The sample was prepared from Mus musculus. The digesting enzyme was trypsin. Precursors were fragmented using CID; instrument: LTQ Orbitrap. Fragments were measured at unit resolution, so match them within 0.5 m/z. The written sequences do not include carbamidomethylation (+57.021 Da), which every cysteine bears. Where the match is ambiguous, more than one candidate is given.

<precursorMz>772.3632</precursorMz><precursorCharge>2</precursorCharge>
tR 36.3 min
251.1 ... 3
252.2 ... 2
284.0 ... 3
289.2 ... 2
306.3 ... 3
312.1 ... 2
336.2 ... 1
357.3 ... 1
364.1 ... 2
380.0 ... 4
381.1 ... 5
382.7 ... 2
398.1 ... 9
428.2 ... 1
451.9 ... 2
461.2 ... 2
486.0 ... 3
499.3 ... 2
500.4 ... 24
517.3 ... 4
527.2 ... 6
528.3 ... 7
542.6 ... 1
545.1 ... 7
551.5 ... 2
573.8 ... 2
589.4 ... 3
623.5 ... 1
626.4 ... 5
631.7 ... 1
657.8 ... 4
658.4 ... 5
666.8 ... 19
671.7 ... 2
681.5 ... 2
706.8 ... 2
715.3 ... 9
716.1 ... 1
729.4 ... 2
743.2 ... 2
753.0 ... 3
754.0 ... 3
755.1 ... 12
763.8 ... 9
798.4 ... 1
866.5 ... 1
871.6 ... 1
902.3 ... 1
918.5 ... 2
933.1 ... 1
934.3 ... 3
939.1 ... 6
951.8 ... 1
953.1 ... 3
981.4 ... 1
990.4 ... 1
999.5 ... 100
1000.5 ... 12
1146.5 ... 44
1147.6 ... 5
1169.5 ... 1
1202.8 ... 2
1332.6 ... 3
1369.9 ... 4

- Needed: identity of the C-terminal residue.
  Arginine, R.

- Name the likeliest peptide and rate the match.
  NPWFPEFWQHR (confidence 99%)

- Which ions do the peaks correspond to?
  y2 at 312.1; b3-H2O at 380.0; b3-NH3 at 381.1; b3 at 398.1; y6++ at 451.9; y7++ at 500.4; a4 at 517.3; b4-H2O at 527.2; b4-NH3 at 528.3; b4 at 545.1; y8++ at 573.8; y4 at 626.4; y9++ at 666.8; y10++ at 715.3; y7 at 999.5; y7 isotope at 1000.5; y8 at 1146.5; y8 isotope at 1147.6; y9 at 1332.6

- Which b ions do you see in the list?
  b3 and b4.